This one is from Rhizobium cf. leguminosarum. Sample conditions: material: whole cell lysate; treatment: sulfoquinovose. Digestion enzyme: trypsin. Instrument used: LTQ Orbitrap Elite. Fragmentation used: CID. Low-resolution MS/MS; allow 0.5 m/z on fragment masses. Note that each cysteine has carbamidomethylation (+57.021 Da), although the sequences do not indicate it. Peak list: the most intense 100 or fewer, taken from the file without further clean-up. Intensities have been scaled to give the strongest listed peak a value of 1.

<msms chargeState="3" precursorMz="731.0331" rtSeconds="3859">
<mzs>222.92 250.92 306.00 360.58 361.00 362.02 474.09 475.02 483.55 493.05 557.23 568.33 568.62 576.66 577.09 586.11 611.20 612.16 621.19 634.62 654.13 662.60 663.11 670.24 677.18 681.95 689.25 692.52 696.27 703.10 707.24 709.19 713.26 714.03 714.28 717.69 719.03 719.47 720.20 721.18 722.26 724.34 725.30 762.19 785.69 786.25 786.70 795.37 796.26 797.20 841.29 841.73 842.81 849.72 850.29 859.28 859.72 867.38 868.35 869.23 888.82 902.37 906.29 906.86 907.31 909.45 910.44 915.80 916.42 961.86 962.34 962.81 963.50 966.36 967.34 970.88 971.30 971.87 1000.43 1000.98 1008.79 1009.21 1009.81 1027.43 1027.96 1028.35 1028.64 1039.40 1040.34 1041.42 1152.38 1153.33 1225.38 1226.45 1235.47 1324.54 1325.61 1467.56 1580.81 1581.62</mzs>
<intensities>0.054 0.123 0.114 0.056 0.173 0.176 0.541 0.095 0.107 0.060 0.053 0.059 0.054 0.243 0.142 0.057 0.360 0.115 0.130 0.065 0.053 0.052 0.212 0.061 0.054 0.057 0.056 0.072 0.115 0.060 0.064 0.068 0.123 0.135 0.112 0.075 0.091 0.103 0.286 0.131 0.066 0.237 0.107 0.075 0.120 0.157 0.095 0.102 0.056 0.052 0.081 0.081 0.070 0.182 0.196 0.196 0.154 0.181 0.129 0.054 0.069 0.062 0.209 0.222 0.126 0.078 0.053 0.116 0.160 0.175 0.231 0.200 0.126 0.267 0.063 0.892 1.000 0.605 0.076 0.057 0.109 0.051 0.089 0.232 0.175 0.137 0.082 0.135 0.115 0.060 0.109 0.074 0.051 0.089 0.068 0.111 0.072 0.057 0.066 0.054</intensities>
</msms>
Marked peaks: 361.00 y3 +GER, 474.09 y4 +L, 611.20 y5 +H, 306.00 y5(2+), 724.34 y6 +I, 795.37 y7 +A, 909.45 y8 +N, 966.36 y9 +G, 1152.38 y11 +GE, 576.66 y11(2+), 1324.54 y13 +GD, 663.11 y13(2+), 786.25 y15(2+) +VF, 849.72 y16(2+) +Q, 971.30 y18(2+) +EI, 1027.43 y19(2+) +I, 250.92 b2 +HI, 493.05 b4 +EI, 621.19 b5 +Q, 720.20 b6 +V, 360.58 b6(2+), 867.38 b7 +F, 1039.40 b9 +GD, 1225.38 b11 +GE, 1467.56 b14 +GNA, 859.28 b16(2+) +IH, 916.42 b17(2+) +L, 1008.79 b19(2+) +GE, 707.24 y6-NH3, 961.86 y18-H2O(2+), 362.02 b3-H2O, 906.29 y17(2+) or b8-H2O, 475.02 y4 M+1, 612.16 y5 M+1, 721.18 b6 M+1, 725.30 y6 M+1, 796.26 y7 M+1, 868.35 b7 M+1, 910.44 y8 M+1, 967.34 y9 M+1, 1153.33 y11 M+1, 1325.61 y13 M+1
Likeliest peptide: HIEIQVFGDGEGNAIHLGER [99%]
PTMs: none | Precursor mass error: -2.0 ppm | Share of listed intensity explained: 52% | Cleavages seen: 15 of 19 | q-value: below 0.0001 | Precursor neutral mass: 2190.077 Da | Order taken from the database: E3-I4, G8-D9, G10-E11, G18-E19